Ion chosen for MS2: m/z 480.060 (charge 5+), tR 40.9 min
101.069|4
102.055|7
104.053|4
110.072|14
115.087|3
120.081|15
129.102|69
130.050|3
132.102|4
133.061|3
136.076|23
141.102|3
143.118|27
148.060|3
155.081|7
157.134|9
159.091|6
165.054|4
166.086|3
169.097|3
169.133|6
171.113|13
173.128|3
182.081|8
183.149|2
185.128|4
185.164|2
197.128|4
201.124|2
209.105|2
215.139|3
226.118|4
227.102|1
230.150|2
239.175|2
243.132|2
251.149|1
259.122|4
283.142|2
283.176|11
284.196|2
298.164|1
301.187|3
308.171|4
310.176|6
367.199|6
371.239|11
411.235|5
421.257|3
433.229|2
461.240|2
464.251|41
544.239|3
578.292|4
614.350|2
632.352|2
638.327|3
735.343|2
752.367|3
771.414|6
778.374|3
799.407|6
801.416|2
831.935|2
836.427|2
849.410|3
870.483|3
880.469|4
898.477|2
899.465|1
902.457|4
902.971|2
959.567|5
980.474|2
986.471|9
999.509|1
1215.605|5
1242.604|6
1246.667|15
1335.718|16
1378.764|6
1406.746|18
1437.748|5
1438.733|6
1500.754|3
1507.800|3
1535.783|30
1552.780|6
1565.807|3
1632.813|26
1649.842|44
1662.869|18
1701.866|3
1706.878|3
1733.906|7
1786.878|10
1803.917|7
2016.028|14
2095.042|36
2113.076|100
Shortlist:
* IGLPGAGKTTWVTKHAAENPGKY	99%
Modified residues: none; Elemental formula: C109H170N30O31; Calculated monoisotopic mass: 2395.2648 Da; Explained intensity: 38%; Cleavages seen: 13 of 22; Protein: Heterogeneous nuclear ribonucleoprotein U (Hnrnpu, Q8VEK3); Taxon: Mus musculus; Observed mass: 2395.264 Da
Fragment assignments: 102.055 [immonium E] | 110.072 [immonium H] | 136.076 [immonium Y] | 143.118 [a2+] | 159.091 [immonium W] | 171.113 [b2+] | 182.081 [y1+] | 226.118 [internal PGA] | 283.142 [internal PGAG] | 283.176 [internal PGK] | 284.196 [b3+] | 310.176 [y2+] | 367.199 [y3+] | 411.235 [internal PGAGK] | 464.251 [y4+] | 578.292 [y5+] | 778.374 [y7+] | 849.410 [y8+] | 986.471 [y9+] | 999.509 [y19-H2O++] | 1215.605 [y11+] | 1500.754 [y13+] | 2016.028 [y19+] | 2113.076 [y20+]

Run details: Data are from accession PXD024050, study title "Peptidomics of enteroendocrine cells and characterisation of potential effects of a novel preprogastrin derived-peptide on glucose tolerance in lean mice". The material is from Mus musculus. Proteolytic digestion was not part of the sample preparation. MS instrument: Q Exactive.